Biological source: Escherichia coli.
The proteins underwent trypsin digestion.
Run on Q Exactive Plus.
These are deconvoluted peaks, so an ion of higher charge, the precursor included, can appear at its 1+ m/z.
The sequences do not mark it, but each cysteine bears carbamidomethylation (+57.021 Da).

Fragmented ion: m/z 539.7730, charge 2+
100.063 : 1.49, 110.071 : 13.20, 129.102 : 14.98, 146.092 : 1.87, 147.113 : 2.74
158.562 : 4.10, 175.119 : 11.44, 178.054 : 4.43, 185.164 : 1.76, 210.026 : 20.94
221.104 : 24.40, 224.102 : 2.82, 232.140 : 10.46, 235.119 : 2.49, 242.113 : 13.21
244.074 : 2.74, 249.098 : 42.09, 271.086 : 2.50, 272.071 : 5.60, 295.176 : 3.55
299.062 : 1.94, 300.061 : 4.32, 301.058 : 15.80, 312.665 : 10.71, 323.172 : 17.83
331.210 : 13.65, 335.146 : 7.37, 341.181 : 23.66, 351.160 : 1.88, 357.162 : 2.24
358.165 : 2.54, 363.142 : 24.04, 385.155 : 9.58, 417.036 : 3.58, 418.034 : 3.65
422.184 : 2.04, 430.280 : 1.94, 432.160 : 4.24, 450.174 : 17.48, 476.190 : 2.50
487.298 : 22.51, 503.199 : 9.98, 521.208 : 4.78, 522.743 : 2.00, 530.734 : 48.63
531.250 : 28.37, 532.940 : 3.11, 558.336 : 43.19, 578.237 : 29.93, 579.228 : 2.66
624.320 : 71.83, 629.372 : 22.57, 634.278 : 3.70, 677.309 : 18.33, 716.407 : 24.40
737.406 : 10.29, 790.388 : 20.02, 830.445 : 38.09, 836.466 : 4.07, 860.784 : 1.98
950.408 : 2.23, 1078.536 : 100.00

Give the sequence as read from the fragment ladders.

The precursor ion at m/z 539.7730 carries charge 2+, so its neutral mass is 1077.531 Da.

With water plus a proton (19.018) as the starting point, the y ladder from the C-terminus reads:
y1 175.119: +156.101 = R
y2 232.140: +57.021 = G
y3 331.210: +99.070 = V
y4 430.280: +99.070 = V
y5 487.298: +57.018 = G
y6 558.336: +71.038 = A
y7 629.372: +71.036 = A
y8 716.407: +87.035 = S
y9 830.445: +114.038 = N
Between the last y ion and the whole peptide (MH+): 248.09 = tentatively M(+15.99) + T, order unknown

For the b series, read from the N-terminus and start from a proton (1.007):
b2 249.098: +248.091 = tentatively M(+15.99) + T, order unknown
b3 363.142: +114.044 = N
b4 450.174: +87.032 = S
b5 521.208: +71.034 = A

From these steps alone: (248.091 Da)NSAAGVVGR.

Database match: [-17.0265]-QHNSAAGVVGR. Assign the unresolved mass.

[-17.0265]-QH weighs 248.091, for the gap of 248.091.
Its calculated mass is 1077.532 Da, and the precursor gives 1077.531.

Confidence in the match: confident, 99%
Fragment ions: 175.119 y1 | 232.140 y2 | 331.210 y3 | 430.280 y4 | 487.298 y5 | 558.336 y6 | 629.372 y7 | 716.407 y8 | 830.445 y9 | 249.098 b2 | 363.142 b3 | 450.174 b4 | 521.208 b5 | 432.160 b4-H2O | 503.199 b5-H2O | 221.104 a2 | 335.146 a3 | 1078.536 p | 110.071 imm H